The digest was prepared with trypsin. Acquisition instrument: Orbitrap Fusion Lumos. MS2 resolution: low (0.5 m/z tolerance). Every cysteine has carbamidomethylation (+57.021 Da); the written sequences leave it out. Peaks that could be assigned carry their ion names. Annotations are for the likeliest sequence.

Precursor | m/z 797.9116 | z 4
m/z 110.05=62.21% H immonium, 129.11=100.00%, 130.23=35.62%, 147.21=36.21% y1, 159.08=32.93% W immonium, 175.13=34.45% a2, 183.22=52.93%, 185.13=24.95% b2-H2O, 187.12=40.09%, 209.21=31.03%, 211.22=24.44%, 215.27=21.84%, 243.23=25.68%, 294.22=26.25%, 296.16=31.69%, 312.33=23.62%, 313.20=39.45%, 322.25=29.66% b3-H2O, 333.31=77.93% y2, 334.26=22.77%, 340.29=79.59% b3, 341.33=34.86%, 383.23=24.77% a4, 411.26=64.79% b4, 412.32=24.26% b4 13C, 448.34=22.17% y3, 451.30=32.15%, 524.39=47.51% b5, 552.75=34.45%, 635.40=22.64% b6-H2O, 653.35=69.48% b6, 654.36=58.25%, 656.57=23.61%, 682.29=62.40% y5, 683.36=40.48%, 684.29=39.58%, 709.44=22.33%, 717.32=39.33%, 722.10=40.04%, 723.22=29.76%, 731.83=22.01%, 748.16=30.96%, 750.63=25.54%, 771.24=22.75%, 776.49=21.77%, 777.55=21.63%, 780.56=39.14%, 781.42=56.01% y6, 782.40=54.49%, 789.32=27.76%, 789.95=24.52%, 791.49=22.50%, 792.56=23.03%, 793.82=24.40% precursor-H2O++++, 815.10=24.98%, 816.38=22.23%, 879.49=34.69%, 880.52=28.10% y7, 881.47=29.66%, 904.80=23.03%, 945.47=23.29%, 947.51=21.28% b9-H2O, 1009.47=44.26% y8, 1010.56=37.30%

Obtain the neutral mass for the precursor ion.
Taking the proton mass 1.00728 off the m/z and then multiplying by 4 gives 3187.617 Da.

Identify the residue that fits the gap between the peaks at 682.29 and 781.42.
Observed difference: 99.13. Matching residue: valine (V). Residue mass: 99.07.

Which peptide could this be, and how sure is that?
1) TTHALEPSKPLAHDEKPITIEVVSM(ox)DWK [0.99]

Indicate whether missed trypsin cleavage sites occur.
No, none.

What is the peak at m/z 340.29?
m/z 340.29, ion b3, the first 3 residues (TTH), charge 1+.

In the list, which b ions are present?
b3, b4, b5 and b6.